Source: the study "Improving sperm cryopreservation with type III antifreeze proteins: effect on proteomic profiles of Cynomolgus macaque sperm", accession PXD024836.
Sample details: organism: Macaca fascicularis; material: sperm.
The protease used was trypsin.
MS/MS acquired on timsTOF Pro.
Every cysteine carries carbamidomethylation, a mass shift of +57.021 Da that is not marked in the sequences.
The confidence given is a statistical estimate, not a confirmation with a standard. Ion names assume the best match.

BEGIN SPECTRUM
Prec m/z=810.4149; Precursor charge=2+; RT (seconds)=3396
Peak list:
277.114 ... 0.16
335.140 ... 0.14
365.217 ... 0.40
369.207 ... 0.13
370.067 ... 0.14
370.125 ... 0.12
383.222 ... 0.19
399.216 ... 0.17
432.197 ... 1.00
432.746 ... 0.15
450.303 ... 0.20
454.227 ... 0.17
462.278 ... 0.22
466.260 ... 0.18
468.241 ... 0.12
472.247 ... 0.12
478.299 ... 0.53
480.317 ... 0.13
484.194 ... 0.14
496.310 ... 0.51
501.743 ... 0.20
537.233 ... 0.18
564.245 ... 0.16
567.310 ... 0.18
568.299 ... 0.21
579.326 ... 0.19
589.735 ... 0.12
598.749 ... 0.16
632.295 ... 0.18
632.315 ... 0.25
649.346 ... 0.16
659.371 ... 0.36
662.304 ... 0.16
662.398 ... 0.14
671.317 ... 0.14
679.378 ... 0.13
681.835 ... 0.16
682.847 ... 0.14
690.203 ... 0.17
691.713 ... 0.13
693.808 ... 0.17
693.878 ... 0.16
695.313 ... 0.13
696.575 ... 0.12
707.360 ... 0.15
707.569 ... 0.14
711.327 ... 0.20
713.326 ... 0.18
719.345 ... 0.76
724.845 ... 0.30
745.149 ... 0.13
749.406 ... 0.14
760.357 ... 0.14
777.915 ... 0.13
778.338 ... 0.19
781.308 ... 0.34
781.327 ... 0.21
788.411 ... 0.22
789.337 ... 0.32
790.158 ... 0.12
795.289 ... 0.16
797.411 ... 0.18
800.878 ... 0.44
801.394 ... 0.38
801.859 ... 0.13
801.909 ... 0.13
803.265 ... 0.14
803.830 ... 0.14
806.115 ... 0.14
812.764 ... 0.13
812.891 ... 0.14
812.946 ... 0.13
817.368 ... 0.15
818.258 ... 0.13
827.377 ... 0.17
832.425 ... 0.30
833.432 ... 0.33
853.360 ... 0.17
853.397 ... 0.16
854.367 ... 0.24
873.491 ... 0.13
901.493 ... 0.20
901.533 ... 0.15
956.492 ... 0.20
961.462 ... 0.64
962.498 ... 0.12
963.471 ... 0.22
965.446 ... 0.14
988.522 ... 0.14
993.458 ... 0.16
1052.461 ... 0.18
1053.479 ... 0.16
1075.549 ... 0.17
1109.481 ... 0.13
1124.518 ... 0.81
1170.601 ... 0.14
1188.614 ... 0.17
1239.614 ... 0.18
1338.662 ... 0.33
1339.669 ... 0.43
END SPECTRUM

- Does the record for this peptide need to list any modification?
  No.

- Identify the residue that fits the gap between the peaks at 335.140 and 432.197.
  The separation is 97.057, consistent with proline (P) at residue mass 97.053.

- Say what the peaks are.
  m/z 335.140: y2 +CR
m/z 432.197: y3 +P
m/z 632.315: y5 +SI
m/z 719.345: y6 +S
m/z 832.425: y7 +L
m/z 961.462: y8 +E
m/z 1124.518: y9 +Y
m/z 1338.662: y11 +TI
m/z 383.222: b4
m/z 496.310: b5 +I
m/z 659.371: b6 +Y
m/z 788.411: b7 +E
m/z 901.493: b8 +L
m/z 988.522: b9 +S
m/z 1075.549: b10 +S
m/z 365.217: b4-H2O
m/z 478.299: b5-H2O
m/z 801.909: parent-NH3++
m/z 1339.669: y11 iso1

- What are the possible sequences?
  PAITIYELSSIPCR (99%)

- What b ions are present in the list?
  b4, b5, b6, b7, b8, b9 and b10.

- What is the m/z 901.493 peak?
  That's b8 at m/z 901.493, in other words the first 8 residues (PAITIYEL), charge 1+.

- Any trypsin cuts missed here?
  Missed sites: 0.